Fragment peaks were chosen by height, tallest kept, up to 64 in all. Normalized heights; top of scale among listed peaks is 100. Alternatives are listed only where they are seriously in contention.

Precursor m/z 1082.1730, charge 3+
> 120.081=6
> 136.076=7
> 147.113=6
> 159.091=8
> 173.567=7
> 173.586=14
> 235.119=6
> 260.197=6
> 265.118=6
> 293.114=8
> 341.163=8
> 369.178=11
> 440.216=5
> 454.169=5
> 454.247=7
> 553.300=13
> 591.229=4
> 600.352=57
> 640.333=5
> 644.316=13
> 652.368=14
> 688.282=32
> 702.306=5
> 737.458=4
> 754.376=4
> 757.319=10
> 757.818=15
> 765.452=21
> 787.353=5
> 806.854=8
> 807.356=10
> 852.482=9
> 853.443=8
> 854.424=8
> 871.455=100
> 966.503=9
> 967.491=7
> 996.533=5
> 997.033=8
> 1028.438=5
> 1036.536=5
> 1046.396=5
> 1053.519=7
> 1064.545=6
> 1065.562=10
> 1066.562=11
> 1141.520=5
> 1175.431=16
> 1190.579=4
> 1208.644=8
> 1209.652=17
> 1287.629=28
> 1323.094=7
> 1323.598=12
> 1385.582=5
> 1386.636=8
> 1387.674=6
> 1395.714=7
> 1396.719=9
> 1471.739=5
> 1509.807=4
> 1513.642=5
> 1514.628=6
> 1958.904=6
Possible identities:
* YEADEWDHEPLQVFVVPHSHNDPGWLK (prob. 90%)
Explained intensity: 44%
Backbone bonds with an ion: 12 of 26
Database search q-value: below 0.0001
Protein match: Alpha-mannosidase 2 (Man2a1, P27046)
Location: 155-181
Neutral mass: 3243.497 Da
Peaks accounted for: 120.081 = imm. F | 136.076 = imm. Y | 147.113 = y1 | 159.091 = imm. W | 260.197 = y2 | 265.118 = a2 | 293.114 = b2 | 341.163 = int PGW | 454.169 = int SHND | 454.247 = int PGWL | 600.352 = y5 | 644.316 = y11^2 | 688.282 = int PHSHND | 757.319 = b12^2 | 757.818 = b12^2 M+1 | 806.854 = b13^2 | 807.356 = b13^2 M+1 | 1046.396 = b8 | 1053.519 = y9 | 1175.431 = b9 | 1190.579 = y10 | 1287.629 = y11 | 1323.094 = b22^2 | 1323.598 = b22^2 M+1 | 1385.582 = b11 | 1513.642 = b12

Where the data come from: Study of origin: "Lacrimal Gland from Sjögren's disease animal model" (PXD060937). Species: Mus musculus. Conditions of this sample: material: lacrimal gland; strain: BALB/c; health: healthy control; time: 38 weeks of age; extract: urea lysate, S-Trap tryptic digest. Digestion: trypsin. Instrument and fragmentation method: Orbitrap Fusion ETD, HCD.